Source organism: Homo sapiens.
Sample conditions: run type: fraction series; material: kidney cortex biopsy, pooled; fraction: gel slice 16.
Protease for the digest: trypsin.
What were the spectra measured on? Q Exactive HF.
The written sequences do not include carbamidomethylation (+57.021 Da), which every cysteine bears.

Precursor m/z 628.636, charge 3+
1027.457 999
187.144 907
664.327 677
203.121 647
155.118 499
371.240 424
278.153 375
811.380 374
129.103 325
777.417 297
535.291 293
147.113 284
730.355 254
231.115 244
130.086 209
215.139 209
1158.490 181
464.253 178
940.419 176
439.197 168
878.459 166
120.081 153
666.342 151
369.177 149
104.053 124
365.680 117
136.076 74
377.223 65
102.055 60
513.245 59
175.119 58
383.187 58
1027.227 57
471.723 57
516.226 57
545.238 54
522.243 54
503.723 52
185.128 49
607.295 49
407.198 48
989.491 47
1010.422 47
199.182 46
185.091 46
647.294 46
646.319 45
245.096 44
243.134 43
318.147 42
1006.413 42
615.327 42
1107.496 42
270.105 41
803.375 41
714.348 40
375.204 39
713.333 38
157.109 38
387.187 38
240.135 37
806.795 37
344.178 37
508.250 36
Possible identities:
#1 TIRPM(+15.99)DM(+15.99)ETIEASVMK | confident
Modifications: oxidation on M5 and oxidation on M7
Molecular formula: C77H134N20O28S3
Share of listed intensity explained: 63%
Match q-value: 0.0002
From protein: Pyruvate dehydrogenase E1 component subunit beta, mitochondrial (PDHB, P11177)
Residues: 270-285
Protein's organism: Homo sapiens
Residues the ladder does not order: T1-I2, P4-M5
Interpreted peaks: 147.113 y1, 278.153 y2, 377.223 y3, 464.253 y4, 535.291 y5, 664.327 y6, 777.417 y7, 878.459 y8, 215.139 b2, 371.240 b3, 615.327 b5, 730.355 b6, 365.680 b6²⁺, 439.197 b7²⁺, 503.723 b8²⁺, 129.103 y1-H2O, 130.086 y1-NH3, 646.319 y6-H2O, 989.491 y9-H2O, 713.333 b6-NH3, 545.238 b9-H2O²⁺, 187.144 a2, 203.121 int(VM-CO), 231.115 int(VM), 243.134 int(IE), 245.096 int(PM(+15.99)), 318.147 int(SVM), 344.178 int(ETI), 387.187 int(EASV), 516.226 int(RPM(+15.99)D), 102.055 imm E, 104.053 imm M